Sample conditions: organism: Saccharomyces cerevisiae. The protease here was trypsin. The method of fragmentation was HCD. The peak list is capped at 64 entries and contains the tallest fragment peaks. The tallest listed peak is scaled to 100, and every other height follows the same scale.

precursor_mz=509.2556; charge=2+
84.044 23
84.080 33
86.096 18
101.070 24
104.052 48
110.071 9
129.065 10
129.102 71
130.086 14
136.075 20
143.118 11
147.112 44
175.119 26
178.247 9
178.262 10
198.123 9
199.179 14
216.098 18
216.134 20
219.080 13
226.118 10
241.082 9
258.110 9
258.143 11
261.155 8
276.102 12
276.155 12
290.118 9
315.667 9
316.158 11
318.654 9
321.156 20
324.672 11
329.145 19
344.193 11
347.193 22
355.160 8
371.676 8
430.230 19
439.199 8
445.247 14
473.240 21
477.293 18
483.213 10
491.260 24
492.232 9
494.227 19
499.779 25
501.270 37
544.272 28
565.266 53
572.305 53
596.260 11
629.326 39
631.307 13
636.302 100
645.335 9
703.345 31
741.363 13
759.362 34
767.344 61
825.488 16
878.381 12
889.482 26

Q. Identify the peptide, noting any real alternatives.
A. M[Oxidation]AAVQAPGEK
ID confidence: 99%

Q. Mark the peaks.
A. 147.112 [y1] | 276.155 [y2] | 430.230 [y4] | 501.270 [y5] | 629.326 [y6] | 219.080 [b2] | 290.118 [b3] | 129.102 [y1-H2O] | 130.086 [y1-NH3] | 258.143 [y2-H2O] | 226.118 [b3-CH4SO] | 84.044 [imm E-H2O] | 84.080 [imm K-NH3] | 101.070 [imm Q] | 104.052 [imm M]

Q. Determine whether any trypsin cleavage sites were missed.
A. No.

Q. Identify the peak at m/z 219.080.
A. m/z 219.080 is identified as b2, representing the first 2 residues (MA), charge 1+.

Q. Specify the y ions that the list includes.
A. y1, y2, y4, y5 and y6.